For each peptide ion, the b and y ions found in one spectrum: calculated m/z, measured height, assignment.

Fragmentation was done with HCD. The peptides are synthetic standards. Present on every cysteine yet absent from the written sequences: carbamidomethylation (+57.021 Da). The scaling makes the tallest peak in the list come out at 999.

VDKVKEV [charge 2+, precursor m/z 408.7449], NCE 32
mass_to_charge 118.0863 | I 300 | id y(1)
mass_to_charge 215.1026 | I 290 | id b(2)
mass_to_charge 247.1288 | I 50 | id y(2)
mass_to_charge 301.6972 | I 220 | id y(5)++
mass_to_charge 343.1976 | I 549 | id b(3)
mass_to_charge 350.2054 | I 150 | id b(6)++
mass_to_charge 359.2107 | I 689 | id y(6)++
mass_to_charge 375.2238 | I 929 | id y(3)
mass_to_charge 442.2660 | I 270 | id b(4)
mass_to_charge 474.2922 | I 410 | id y(4)
mass_to_charge 570.3610 | I 50 | id b(5)
mass_to_charge 602.3872 | I 629 | id y(5)
mass_to_charge 699.4036 | I 230 | id b(6)
mass_to_charge 717.4141 | I 999 | id y(6)

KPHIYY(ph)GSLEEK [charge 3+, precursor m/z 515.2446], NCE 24
mass_to_charge 147.1128 | I 120 | id y(1)
mass_to_charge 226.1550 | I 480 | id b(2)
mass_to_charge 238.6526 | I 30 | id b(4)++
mass_to_charge 259.6447 | I 20 | id y(4)++
mass_to_charge 276.1554 | I 320 | id y(2)
mass_to_charge 303.1607 | I 30 | id y(5)++
mass_to_charge 320.1843 | I 210 | id b(5)++
mass_to_charge 331.6714 | I 10 | id y(6)++
mass_to_charge 363.2139 | I 130 | id b(3)
mass_to_charge 405.1980 | I 130 | id y(3)
mass_to_charge 441.6991 | I 490 | id b(6)++
mass_to_charge 453.1862 | I 70 | id y(7)++
mass_to_charge 470.2098 | I 150 | id b(7)++
mass_to_charge 476.2980 | I 320 | id b(4)
mass_to_charge 513.7259 | I 210 | id b(8)++
mass_to_charge 518.2820 | I 190 | id y(4)
mass_to_charge 534.7179 | I 619 | id y(8)++
mass_to_charge 570.2679 | I 70 | id b(9)++
mass_to_charge 591.2599 | I 220 | id y(9)++
mass_to_charge 605.3141 | I 190 | id y(5)
mass_to_charge 634.7892 | I 260 | id b(10)++
mass_to_charge 639.3613 | I 150 | id b(5)
mass_to_charge 659.7894 | I 899 | id y(10)++
mass_to_charge 662.3356 | I 609 | id y(6)
mass_to_charge 699.3105 | I 110 | id b(11)++
mass_to_charge 708.3158 | I 999 | id y(11)++
mass_to_charge 882.3910 | I 30 | id b(6)
mass_to_charge 905.3652 | I 480 | id y(7)
mass_to_charge 939.4124 | I 40 | id b(7)
mass_to_charge 1026.4445 | I 80 | id b(8)
mass_to_charge 1068.4286 | I 140 | id y(8)
mass_to_charge 1139.5286 | I 50 | id b(9)
mass_to_charge 1181.5126 | I 40 | id y(9)

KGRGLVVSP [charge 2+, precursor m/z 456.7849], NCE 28
mass_to_charge 116.0706 | I 999 | id y(1)
mass_to_charge 203.1026 | I 979 | id y(2)
mass_to_charge 302.1711 | I 20 | id y(3)
mass_to_charge 306.2030 | I 70 | id b(6)++
mass_to_charge 355.7372 | I 250 | id b(7)++
mass_to_charge 399.2463 | I 799 | id b(4)
mass_to_charge 512.3303 | I 30 | id b(5)
mass_to_charge 611.3987 | I 210 | id b(6)
mass_to_charge 710.4672 | I 789 | id b(7)
mass_to_charge 784.4676 | I 30 | id y(8)
mass_to_charge 797.4992 | I 470 | id b(8)

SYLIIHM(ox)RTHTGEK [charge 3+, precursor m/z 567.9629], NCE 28
mass_to_charge 147.1128 | I 73 | id y(1)
mass_to_charge 251.1026 | I 390 | id b(2)
mass_to_charge 333.1768 | I 24 | id y(3)
mass_to_charge 364.1867 | I 244 | id b(3)
mass_to_charge 477.2708 | I 49 | id b(4)
mass_to_charge 488.2375 | I 49 | id y(8)++
mass_to_charge 556.7669 | I 219 | id y(9)++
mass_to_charge 613.3090 | I 439 | id y(10)++
mass_to_charge 669.8510 | I 707 | id y(11)++
mass_to_charge 672.3311 | I 24 | id y(6)
mass_to_charge 726.3930 | I 999 | id y(12)++
mass_to_charge 778.3879 | I 97 | id b(13)++
mass_to_charge 807.9247 | I 49 | id y(13)++

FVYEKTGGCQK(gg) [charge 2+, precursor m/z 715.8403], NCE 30
mass_to_charge 247.1441 | I 599 | id b(2)
mass_to_charge 261.1557 | I 519 | id y(1)
mass_to_charge 389.2143 | I 90 | id y(2)
mass_to_charge 410.2074 | I 130 | id b(3)
mass_to_charge 446.7189 | I 20 | id y(7)++
mass_to_charge 511.2402 | I 40 | id y(8)++
mass_to_charge 539.2500 | I 100 | id b(4)
mass_to_charge 549.2449 | I 90 | id y(3)
mass_to_charge 592.7719 | I 529 | id y(9)++
mass_to_charge 606.2664 | I 100 | id y(4)
mass_to_charge 642.3061 | I 120 | id y(10)++
mass_to_charge 663.2879 | I 160 | id y(5)
mass_to_charge 667.3450 | I 30 | id b(5)
mass_to_charge 764.3356 | I 290 | id y(6)
mass_to_charge 768.3926 | I 80 | id b(6)
mass_to_charge 825.4141 | I 50 | id b(7)
mass_to_charge 882.4356 | I 30 | id b(8)
mass_to_charge 892.4305 | I 420 | id y(7)
mass_to_charge 1021.4731 | I 380 | id y(8)
mass_to_charge 1042.4662 | I 80 | id b(9)
mass_to_charge 1170.5248 | I 120 | id b(10)
mass_to_charge 1184.5365 | I 999 | id y(9)
mass_to_charge 1283.6049 | I 40 | id y(10)

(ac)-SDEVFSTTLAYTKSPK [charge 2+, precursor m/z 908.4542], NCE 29
mass_to_charge 147.1128 | I 20 | id y(1)
mass_to_charge 244.1656 | I 150 | id y(2)
mass_to_charge 245.0768 | I 380 | id b(2)
mass_to_charge 331.1976 | I 150 | id y(3)
mass_to_charge 374.1194 | I 999 | id b(3)
mass_to_charge 459.2926 | I 60 | id y(4)
mass_to_charge 473.1878 | I 649 | id b(4)
mass_to_charge 555.3137 | I 20 | id y(10)++
mass_to_charge 560.3402 | I 130 | id y(5)
mass_to_charge 598.8297 | I 60 | id y(11)++
mass_to_charge 620.2562 | I 160 | id b(5)
mass_to_charge 672.3639 | I 230 | id y(12)++
mass_to_charge 707.2883 | I 50 | id b(6)
mass_to_charge 721.8981 | I 100 | id y(13)++
mass_to_charge 723.4036 | I 130 | id y(6)
mass_to_charge 786.4194 | I 50 | id y(14)++
mass_to_charge 794.4407 | I 200 | id y(7)
mass_to_charge 843.9329 | I 40 | id y(15)++
mass_to_charge 907.5247 | I 150 | id y(8)
mass_to_charge 1008.5724 | I 190 | id y(9)
mass_to_charge 1093.5048 | I 20 | id b(10)
mass_to_charge 1109.6201 | I 200 | id y(10)
mass_to_charge 1196.6521 | I 400 | id y(11)
mass_to_charge 1343.7206 | I 380 | id y(12)
mass_to_charge 1442.7889 | I 40 | id y(13)
mass_to_charge 1572.7428 | I 10 | id b(14)

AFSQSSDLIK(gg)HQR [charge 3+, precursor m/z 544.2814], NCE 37
mass_to_charge 175.1190 | I 250 | id y(1)
mass_to_charge 219.1128 | I 310 | id b(2)
mass_to_charge 303.1775 | I 300 | id y(2)
mass_to_charge 341.6908 | I 50 | id y(4)++
mass_to_charge 398.2328 | I 90 | id y(5)++
mass_to_charge 440.2365 | I 699 | id y(3)
mass_to_charge 454.7749 | I 150 | id y(6)++
mass_to_charge 512.2883 | I 70 | id y(7)++
mass_to_charge 555.8044 | I 120 | id y(8)++
mass_to_charge 599.3204 | I 330 | id y(9)++
mass_to_charge 663.3497 | I 30 | id y(10)++
mass_to_charge 682.3743 | I 999 | id y(4)
mass_to_charge 706.8657 | I 170 | id y(11)++
mass_to_charge 795.4584 | I 509 | id y(5)
mass_to_charge 908.5425 | I 300 | id y(6)
mass_to_charge 1023.5694 | I 230 | id y(7)
mass_to_charge 1110.6014 | I 280 | id y(8)
mass_to_charge 1197.6334 | I 559 | id y(9)

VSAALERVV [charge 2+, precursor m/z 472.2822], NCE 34
mass_to_charge 187.1077 | I 390 | id b(2)
mass_to_charge 258.1448 | I 140 | id b(3)
mass_to_charge 308.1949 | I 60 | id y(5)++
mass_to_charge 329.1819 | I 80 | id b(4)
mass_to_charge 373.2558 | I 140 | id y(3)
mass_to_charge 442.2660 | I 40 | id b(5)
mass_to_charge 502.2984 | I 460 | id y(4)
mass_to_charge 615.3824 | I 729 | id y(5)
mass_to_charge 686.4196 | I 769 | id y(6)
mass_to_charge 727.4097 | I 60 | id b(7)
mass_to_charge 757.4567 | I 999 | id y(7)
mass_to_charge 826.4781 | I 160 | id b(8)
mass_to_charge 844.4887 | I 919 | id y(8)

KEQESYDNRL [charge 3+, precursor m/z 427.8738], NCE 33
mass_to_charge 132.1019 | I 50 | id y(1)
mass_to_charge 258.1448 | I 80 | id b(2)
mass_to_charge 288.2030 | I 400 | id y(2)
mass_to_charge 301.6426 | I 30 | id b(5)++
mass_to_charge 384.1878 | I 50 | id y(6)++
mass_to_charge 386.2034 | I 140 | id b(3)
mass_to_charge 402.2459 | I 789 | id y(3)
mass_to_charge 515.2460 | I 190 | id b(4)
mass_to_charge 517.2729 | I 999 | id y(4)
mass_to_charge 602.2780 | I 140 | id b(5)
mass_to_charge 680.3362 | I 380 | id y(5)
mass_to_charge 767.3682 | I 120 | id y(6)